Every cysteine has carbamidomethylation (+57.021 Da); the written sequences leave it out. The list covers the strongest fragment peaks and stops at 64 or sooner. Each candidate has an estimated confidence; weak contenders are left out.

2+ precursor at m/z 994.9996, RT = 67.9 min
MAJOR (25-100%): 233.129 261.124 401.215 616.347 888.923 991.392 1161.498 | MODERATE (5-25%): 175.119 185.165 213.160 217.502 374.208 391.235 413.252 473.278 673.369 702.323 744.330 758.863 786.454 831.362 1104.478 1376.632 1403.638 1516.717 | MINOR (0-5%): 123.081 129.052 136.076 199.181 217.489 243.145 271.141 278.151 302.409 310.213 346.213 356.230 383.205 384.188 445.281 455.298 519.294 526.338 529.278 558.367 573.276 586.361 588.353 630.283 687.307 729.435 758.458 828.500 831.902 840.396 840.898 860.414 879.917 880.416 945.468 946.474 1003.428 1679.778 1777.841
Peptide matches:
1. VLPYLK(gg)GICSGGGGDPER 99%
Precursor error: +3.1 ppm; Cleavages seen: 14 of 17; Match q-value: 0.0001; From protein: Tumor necrosis factor receptor superfamily member 10B (TNFRSF10B, O14763); Location: 240-257; Neutral mass: 1987.985 Da; Residues whose order the peaks leave open: G13-D15, P16-E17
Fragment ions: 136.076 = imm. Y, 175.119 = y1, 185.165 = a2, 213.160 = b2, 233.129 = internal PY-CO, 261.124 = internal PY, 310.213 = b3, 356.230 = internal LK(gg), 374.208 = internal LPY, 383.205 = y3-H2O, 384.188 = y3-NH3, 401.215 = y3, 413.252 = internal LK(gg)G, 445.281 = a4, 473.278 = b4, 519.294 = internal YLK(gg), 526.338 = internal LK(gg)GI, 558.367 = a5, 586.361 = b5, 616.347 = internal PYLK(gg), 630.283 = y6, 673.369 = internal PYLK(gg)G, 687.307 = y7, 702.323 = y13++, 744.330 = y8, 758.863 = y14++, 786.454 = internal PYLK(gg)GI, 828.500 = b6, 831.362 = y9, 840.396 = y15++, 840.898 = y15++ 13C, 879.917 = y16-H2O++, 880.416 = y16-NH3++, 888.923 = y16++, 945.468 = y17++, 991.392 = y10, 1104.478 = y11, 1161.498 = y12, 1403.638 = y13, 1516.717 = y14, 1679.778 = y15

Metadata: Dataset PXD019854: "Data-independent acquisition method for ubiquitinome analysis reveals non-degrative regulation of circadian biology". organism=Homo sapiens. Experimental condition: strain: U2OS; material: cells; treatment: MG132 (proteasome inhibitor); dose: 10 µM; time: 4 h; medium: DMEM with 10% fetal bovine serum; extract: diGly (K-ε-GG) antibody enrichment; fraction: pool P1. For digestion, trypsin was used. How were the spectra acquired? On Q Exactive, using HCD.